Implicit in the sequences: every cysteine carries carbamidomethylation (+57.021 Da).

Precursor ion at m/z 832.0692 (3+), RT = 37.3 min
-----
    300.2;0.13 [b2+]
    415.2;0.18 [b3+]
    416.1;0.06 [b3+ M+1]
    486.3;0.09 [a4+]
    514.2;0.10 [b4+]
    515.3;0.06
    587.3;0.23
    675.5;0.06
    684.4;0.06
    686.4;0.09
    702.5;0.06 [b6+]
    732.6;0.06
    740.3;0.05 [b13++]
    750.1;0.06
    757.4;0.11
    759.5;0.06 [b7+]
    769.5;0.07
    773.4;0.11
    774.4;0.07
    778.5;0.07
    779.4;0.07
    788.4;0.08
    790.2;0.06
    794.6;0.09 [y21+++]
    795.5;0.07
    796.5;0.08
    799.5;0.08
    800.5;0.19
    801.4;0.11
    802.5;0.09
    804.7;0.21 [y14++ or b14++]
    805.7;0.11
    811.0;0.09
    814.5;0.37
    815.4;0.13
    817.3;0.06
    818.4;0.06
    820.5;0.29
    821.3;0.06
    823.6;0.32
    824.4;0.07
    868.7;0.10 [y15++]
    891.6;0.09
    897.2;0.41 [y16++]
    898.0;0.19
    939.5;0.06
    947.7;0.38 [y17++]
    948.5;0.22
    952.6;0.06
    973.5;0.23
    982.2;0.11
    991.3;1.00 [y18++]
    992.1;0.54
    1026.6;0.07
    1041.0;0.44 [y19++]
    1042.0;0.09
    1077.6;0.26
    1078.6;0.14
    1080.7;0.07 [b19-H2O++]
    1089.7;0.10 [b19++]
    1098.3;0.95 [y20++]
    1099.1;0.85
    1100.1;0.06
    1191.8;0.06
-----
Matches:
1) LWDVSTGQCVYGIQTHTCAAVK (prob. 90%)
Mods: only the fixed ones; Calculated monoisotopic mass: 2493.1781 Da; Matched intensity: 41%; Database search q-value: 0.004; Observed mass: 2493.186 Da

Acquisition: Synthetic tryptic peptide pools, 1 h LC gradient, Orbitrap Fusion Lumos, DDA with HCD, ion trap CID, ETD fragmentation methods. The sample: run type: standard; material: synthetic tryptic peptide pool. The experiment used CID for fragmentation. Fragment masses are of low resolution, good to about 0.5 m/z. Source: synthetic peptides.